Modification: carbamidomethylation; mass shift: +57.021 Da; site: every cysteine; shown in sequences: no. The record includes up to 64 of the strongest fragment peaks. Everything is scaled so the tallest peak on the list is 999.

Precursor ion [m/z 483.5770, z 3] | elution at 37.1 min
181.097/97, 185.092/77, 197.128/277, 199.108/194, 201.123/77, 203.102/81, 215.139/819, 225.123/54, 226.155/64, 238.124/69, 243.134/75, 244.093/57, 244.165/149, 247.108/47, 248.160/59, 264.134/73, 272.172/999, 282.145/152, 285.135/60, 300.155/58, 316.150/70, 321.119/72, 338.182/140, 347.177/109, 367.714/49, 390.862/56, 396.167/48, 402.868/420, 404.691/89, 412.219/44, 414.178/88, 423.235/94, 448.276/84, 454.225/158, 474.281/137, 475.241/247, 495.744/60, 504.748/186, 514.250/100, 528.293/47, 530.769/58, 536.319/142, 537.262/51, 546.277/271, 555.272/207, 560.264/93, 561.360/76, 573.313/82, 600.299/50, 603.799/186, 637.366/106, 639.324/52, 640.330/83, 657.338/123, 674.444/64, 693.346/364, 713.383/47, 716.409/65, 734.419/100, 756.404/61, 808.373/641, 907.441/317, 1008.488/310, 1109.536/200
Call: ELPTTVDFAHYR (99%)
Modified residues: none
Formula: C66H97N17O20
Calculated monoisotopic mass: 1447.7096 Da
Mass error: -0.3 ppm
Cleavages seen: 9 of 11
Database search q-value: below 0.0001
Protein: ATP synthase subunit d, mitochondrial (CTHT_0014470, G0S1Q8)
Residues: 48-59
Organism: Chaetomium thermophilum
Order not fixed by the main ion series: E1-L2, Y11-R12
Ion assignments:
a2	215.139
y6	808.373
y10^3	402.868
y5	693.346
y7	907.441
y8	1008.488
y4	546.277
y3	475.241
y9^2	555.272
y9	1109.536
internal PT	199.108
y10^2	603.799
y8^2	504.748
y7^2	454.225
internal PTT-H2O	282.145
y2	338.182
y5^2	347.177
internal PTTVD	514.250
internal PT-H2O	181.097
y6^2	404.691
internal TT	203.102
internal TT-H2O	185.092
internal TV	201.123
b2	243.134
internal TVD	316.150
y3^2	238.124
y8-H2O^2	495.744
internal PTT	300.155
b2-H2O	225.123

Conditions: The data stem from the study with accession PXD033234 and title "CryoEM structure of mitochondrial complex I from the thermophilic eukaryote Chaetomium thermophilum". Organism of origin: Thermochaetoides thermophila. Conditions of this sample: material: purified mitochondrial complex I. Peptides were produced with trypsin as the protease. Tandem mass spectra were obtained on Orbitrap Fusion Lumos by means of HCD fragmentation.